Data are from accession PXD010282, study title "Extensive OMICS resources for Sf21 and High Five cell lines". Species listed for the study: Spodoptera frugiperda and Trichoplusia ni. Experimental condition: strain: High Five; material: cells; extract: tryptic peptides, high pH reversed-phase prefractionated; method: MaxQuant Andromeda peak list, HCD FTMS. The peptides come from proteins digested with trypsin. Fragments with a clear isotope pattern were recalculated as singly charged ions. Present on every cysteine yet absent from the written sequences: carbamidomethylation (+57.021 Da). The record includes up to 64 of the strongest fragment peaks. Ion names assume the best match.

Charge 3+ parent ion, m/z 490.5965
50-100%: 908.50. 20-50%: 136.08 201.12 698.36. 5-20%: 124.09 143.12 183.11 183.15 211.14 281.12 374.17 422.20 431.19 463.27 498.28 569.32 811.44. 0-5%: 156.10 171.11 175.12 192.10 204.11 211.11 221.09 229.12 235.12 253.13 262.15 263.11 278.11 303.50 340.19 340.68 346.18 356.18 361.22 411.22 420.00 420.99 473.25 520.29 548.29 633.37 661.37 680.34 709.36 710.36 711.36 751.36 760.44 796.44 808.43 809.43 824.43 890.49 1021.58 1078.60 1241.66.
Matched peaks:
908.50 y8
698.36 y6
136.08 imm. Y
201.12 a2
811.44 y7
569.32 y5
183.15 LP-CO internal
374.17 b3-H2O
498.28 y4
143.12 GL-CO internal
211.14 LP internal
431.19 b4-H2O
221.09 YG internal
1078.60 y10
1021.58 y9
229.12 b2
340.19 PLE internal
361.22 y3
262.15 y2
171.11 GL internal
211.11 b2-H2O
1241.66 y11
411.22 PLEA internal
890.49 y8-H2O
340.68 y6-H2O++
175.12 y1
680.34 y6-H2O
Call: EVYGLPLEAHVSR
Conf.: 99%
Mods: none | Molecular formula: C66H104N18O20 | Mass error: +0.2 ppm | Matched intensity: 77% | Observed mass: 1468.768 Da | Stretches of unproven order: E1-V2